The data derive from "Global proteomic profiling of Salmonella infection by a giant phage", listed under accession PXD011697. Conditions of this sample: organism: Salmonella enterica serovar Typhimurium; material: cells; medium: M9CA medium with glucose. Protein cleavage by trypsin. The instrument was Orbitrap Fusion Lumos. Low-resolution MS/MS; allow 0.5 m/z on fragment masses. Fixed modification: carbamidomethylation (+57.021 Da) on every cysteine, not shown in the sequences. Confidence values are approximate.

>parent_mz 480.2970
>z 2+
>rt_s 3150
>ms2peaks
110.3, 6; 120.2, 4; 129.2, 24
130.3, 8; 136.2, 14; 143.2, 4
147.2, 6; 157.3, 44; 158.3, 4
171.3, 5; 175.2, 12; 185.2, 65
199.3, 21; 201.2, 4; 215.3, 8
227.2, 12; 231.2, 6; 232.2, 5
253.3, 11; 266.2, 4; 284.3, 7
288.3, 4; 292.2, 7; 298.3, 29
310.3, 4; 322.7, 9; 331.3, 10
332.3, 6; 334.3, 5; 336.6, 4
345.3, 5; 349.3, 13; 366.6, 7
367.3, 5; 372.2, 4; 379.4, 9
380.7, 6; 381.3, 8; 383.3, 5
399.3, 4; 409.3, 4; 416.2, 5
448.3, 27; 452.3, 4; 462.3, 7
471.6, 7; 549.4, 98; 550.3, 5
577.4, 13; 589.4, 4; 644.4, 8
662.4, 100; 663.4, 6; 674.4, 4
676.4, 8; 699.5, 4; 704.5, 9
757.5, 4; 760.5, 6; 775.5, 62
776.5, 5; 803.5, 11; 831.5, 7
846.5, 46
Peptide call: IAILTVSSR [confident]
Mods: none
Molecular formula: C42H78N12O13
Theoretical neutral mass: 958.5811 Da
Explained intensity: 62%
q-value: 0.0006
Precursor neutral mass: 958.579 Da
Peak labels:
a2: 157.3
y1: 175.2
b2: 185.2
b3: 298.3
y6-18(2+): 322.7
y3: 349.3
y7-18(2+): 379.4
a4: 383.3
y4: 448.3
y5: 549.4
y5 13C: 550.3
y6-18: 644.4
y6: 662.4
y6 13C: 663.4
y7: 775.5
y7 13C: 776.5
y8: 846.5